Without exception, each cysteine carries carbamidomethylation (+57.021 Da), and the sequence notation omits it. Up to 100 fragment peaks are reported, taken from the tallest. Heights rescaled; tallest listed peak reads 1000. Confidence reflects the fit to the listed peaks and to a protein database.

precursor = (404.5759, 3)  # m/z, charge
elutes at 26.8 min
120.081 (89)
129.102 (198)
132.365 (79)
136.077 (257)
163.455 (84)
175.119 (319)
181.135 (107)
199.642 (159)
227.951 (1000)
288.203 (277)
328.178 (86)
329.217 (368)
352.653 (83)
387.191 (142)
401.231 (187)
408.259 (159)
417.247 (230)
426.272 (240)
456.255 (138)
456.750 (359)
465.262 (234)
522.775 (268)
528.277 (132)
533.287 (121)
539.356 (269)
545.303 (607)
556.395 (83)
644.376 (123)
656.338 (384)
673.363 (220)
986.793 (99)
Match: KVTPLQQELR, probability 99%
PTMs: none | Precursor mass error: +2.1 ppm | Share of listed intensity explained: 46% | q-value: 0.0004
Annotation: 175.12 -> y1, 288.20 -> y2, 417.25 -> y3, 545.30 -> y4, 673.36 -> y5, 329.22 -> b3, 426.27 -> b4, 539.36 -> b5, 528.28 -> y4-NH3, 656.34 -> y5-NH3, 328.18 -> y5-H2O²⁺, 408.26 -> b4-H2O

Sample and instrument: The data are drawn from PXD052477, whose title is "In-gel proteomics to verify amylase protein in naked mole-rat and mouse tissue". Organisms in this study: Mus musculus and Heterocephalus glaber. The proteins had been digested by trypsin. The spectra come from Orbitrap Exploris 480, and fragmentation was by HCD.